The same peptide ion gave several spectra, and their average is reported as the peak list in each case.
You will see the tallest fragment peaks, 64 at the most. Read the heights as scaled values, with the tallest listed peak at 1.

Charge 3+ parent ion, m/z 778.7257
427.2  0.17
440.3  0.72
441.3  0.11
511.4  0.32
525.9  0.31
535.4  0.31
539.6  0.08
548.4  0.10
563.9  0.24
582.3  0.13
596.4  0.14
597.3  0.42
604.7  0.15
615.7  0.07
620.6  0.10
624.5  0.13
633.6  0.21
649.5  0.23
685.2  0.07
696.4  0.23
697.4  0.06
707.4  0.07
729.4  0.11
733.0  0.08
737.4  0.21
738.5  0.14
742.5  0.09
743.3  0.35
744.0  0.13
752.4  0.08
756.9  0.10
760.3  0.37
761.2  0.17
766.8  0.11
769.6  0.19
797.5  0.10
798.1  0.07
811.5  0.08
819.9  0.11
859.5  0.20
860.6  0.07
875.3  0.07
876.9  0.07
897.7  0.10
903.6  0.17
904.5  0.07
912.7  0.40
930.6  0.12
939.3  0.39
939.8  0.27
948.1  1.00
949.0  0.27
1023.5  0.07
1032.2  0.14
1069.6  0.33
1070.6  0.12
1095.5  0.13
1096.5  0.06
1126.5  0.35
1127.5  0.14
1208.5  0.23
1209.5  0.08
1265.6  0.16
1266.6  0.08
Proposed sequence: AFDHPSTNGPAIGPLYNAAPAPR
Confidence in the match: good, 90%
Alternatives: none
Modifications: none; Bonds covered: 10 of 22; Order taken from the database: A1-N8, G9-A11, P14-L15, P20-A21, P22-R23
Peak identities:
948.1 b19 2+
440.3 y4
912.7 b18 2+
1126.5 y11
1069.6 y10
511.4 y5
535.4 y10 2+
563.9 y11 2+
1208.5 b12
696.4 y7
633.6 b13 2+
859.5 y8
903.6 b18-H2O 2+
1265.6 b13
604.7 b12 2+
1127.5 y11 13C
1032.2 b21 2+
582.3 y6
624.5 b13-H2O 2+
1095.5 b11
1070.6 y10 13C
819.9 b16 2+
729.4 b15-H2O 2+
441.3 y4 13C
548.4 b11 2+
620.6 y12 2+
1266.6 b13 13C
1209.5 b12 13C
733.0 y15 2+
876.9 b17 2+
860.6 y8 13C
697.4 y7 13C
1096.5 b11 13C

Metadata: The sample derives from Schizosaccharomyces pombe. Ions fragmented via CID. Low-resolution MS/MS; allow 0.5 m/z on fragment masses.